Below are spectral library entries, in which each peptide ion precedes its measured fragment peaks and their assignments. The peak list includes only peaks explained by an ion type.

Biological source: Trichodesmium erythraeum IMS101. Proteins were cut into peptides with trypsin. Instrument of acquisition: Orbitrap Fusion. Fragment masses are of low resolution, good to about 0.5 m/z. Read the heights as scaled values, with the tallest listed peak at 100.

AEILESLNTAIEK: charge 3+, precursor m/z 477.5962
147.15 | 25% (y1)
173.12 | 100% (a2)
201.10 | 96% (b2)
258.18 | 38% (y2-H2O)
276.16 | 49% (y2)
286.15 | 15% (a3)
314.19 | 60% (b3)
389.28 | 40% (y3)
427.23 | 14% (b4)
460.22 | 42% (y4)
461.27 | 12% (y4 M+1)
561.28 | 41% (y5)
562.31 | 18% (y5 M+1)
675.33 | 71% (y6)
676.29 | 24% (y6 M+1)
875.46 | 14% (y8)
Probability: 99%

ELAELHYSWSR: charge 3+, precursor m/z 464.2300
136.16 | 13% (Imm-Y)
158.10 | 8% (y1-NH3)
175.13 | 21% (y1)
215.15 | 23% (a2)
225.12 | 9% (b2-H2O)
262.12 | 12% (y2)
409.16 | 7% (y6-H2O++)
418.14 | 42% (y6++)
448.20 | 13% (y3)
474.70 | 9% (y7++)
530.23 | 8% (y8-H2O++)
535.23 | 47% (y4)
536.22 | 21% (y4 M+1)
575.23 | 13% (y9++)
698.26 | 100% (y5)
699.32 | 40% (y5 M+1)
818.28 | 8% (y6-NH3)
835.37 | 32% (y6)
836.35 | 16% (y6 M+1)
Probability: 99%

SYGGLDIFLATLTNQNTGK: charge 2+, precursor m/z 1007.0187
223.10 | 43% (a2)
347.19 | 22% (b4-H2O)
365.19 | 19% (b4)
402.18 | 23% (y4-NH3)
419.23 | 58% (y4)
450.20 | 23% (a5)
460.16 | 24% (b5-H2O)
489.23 | 19% (y9++)
529.26 | 29% (y5-H2O)
547.24 | 75% (y5)
575.23 | 68% (b6-H2O)
576.26 | 19% (b6-H2O M+1)
593.21 | 43% (b6)
643.35 | 21% (y6-H2O)
661.30 | 67% (y6)
662.29 | 20% (y6 M+1)
688.36 | 28% (b7-H2O)
744.25 | 19% (y7-H2O)
762.36 | 100% (y7)
763.32 | 37% (y7 M+1)
835.28 | 21% (b8-H2O)
875.47 | 49% (y8)
876.47 | 25% (y8 M+1)
976.45 | 85% (y9)
977.47 | 36% (y9 M+1)
1029.45 | 22% (y10-H2O)
1030.42 | 25% (y10-NH3)
1047.48 | 99% (y10)
1048.48 | 54% (y10 M+1)
1143.55 | 22% (y11-NH3)
1160.55 | 50% (y11)
1161.59 | 27% (y11 M+1)
1290.57 | 21% (y12-NH3)
1307.60 | 61% (y12)
1308.63 | 48% (y12 M+1)
Probability: 99%